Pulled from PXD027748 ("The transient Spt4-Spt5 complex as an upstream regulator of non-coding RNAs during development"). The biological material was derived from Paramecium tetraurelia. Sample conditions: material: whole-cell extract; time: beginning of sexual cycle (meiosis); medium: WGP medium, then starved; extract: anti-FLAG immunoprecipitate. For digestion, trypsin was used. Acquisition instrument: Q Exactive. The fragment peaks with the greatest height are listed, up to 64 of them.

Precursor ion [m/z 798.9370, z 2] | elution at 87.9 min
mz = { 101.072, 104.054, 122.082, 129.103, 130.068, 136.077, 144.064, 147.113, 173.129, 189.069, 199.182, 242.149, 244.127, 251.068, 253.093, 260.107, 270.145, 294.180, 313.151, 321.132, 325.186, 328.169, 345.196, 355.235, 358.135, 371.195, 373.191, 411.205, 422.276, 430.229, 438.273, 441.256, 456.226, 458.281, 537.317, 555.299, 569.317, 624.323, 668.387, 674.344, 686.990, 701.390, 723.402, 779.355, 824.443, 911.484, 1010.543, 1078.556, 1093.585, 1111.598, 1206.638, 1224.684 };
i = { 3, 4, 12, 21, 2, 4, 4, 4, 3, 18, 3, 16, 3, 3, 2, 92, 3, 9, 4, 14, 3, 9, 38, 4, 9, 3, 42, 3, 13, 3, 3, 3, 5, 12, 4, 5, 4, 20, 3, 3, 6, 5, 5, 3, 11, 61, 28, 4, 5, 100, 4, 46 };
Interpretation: MGALITVSTVSDKFK
Probability: 99%
Next best: none
Mods: none
Calculated mass: 1595.8593 Da
Precursor mass error: +0.1 ppm
Matched intensity: 77%
Backbone bonds with an ion: 11 of 14
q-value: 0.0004
Precursor neutral mass: 1595.859 Da
Stretches of unproven order: M1-G2, V10-D12
Peak assignments: 147.113 y1, 294.180 y2, 422.276 y3, 723.402 y6, 824.443 y7, 911.484 y8, 1010.543 y9, 1111.598 y10, 1224.684 y11, 189.069 b2, 260.107 b3, 373.191 b4, 129.103 y1-H2O, 1093.585 y10-H2O, 569.317 b6-H2O, 668.387 b7-H2O, 345.196 a4, 242.149 internal GAL, 244.127 internal DK, 355.235 internal GALI, 430.229 internal VSDK, 104.054 imm M